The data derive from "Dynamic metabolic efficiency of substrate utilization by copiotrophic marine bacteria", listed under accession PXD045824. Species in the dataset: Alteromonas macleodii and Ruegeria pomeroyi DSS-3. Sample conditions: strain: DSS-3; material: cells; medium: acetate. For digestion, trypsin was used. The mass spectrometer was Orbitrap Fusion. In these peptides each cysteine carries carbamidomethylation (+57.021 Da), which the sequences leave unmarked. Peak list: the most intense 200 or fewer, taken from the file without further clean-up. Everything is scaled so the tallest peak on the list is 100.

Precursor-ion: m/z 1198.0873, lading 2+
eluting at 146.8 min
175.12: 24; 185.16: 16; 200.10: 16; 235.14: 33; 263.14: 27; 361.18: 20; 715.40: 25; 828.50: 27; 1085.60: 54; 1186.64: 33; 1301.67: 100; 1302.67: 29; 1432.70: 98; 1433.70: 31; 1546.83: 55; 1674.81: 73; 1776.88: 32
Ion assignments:
y(1) +R	175.12
y(3) +GE	361.18
y(7)	715.40
y(8) +L	828.50
y(11) +GAE	1085.60
y(12) +T	1186.64
y(13) +D	1301.67
y(14) +M	1432.70
y(16) +EL	1674.81
b(2) +YV	263.14
a(2)	235.14
y(13) iso1	1302.67
y(14) iso1	1433.70
Leading candidate: YVEDLTELMDTGAELGALLGER
Confidence: probable
Alternatives: none in contention
Modifications: none; Chemical formula: C103H167N25O38S; Explained intensity: 83%; Cleavages seen: 10 of 21; From protein: Peptide synthase (SPO0826, Q5LV76); Protein positions: 43-64; Taxon: Ruegeria pomeroyi; Observed mass: 2394.160 Da; Stretches of unproven order: Y1-V2, E3-T6, E7-L8, G12-E14, G16-L19, G20-E21